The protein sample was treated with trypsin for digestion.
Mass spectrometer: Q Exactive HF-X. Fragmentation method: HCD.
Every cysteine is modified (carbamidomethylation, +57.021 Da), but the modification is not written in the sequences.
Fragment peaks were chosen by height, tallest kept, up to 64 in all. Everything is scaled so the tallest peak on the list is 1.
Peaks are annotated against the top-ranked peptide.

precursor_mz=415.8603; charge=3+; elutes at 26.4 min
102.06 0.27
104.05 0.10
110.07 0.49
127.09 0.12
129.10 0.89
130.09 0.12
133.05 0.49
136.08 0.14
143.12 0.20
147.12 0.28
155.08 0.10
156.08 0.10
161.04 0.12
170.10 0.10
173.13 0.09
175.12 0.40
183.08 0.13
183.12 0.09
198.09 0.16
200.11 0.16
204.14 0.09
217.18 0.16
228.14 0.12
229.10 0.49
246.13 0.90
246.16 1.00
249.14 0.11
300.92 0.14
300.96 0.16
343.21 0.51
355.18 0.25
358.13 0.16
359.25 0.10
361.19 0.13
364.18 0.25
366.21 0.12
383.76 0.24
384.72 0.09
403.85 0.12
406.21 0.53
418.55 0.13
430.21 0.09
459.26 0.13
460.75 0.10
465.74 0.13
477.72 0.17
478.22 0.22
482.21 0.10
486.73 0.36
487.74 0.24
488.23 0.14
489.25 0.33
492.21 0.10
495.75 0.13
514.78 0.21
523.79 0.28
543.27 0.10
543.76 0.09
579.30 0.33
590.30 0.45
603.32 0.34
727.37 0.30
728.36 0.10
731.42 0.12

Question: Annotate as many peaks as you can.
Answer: y2 = 246.16, a2 = 246.13, a1 = 133.05, immonium H = 110.07, y5 = 590.30, y1 = 175.12, y8^2 = 486.73, y4 = 489.25, y6^2 = 364.18, y6-H2O^2 = 355.18, y8-NH3^2 = 478.22, y8-H2O^2 = 477.72, y3 = 361.19, y9^2 = 543.27, internal HTQD = 482.21, immonium M = 104.05

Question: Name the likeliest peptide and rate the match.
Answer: {"CLNMHTQDAR": "secure, 99%"}

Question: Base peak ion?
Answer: The peak at m/z 246.16 is assigned to y2, which represents the last 2 residues (AR), charge 1+.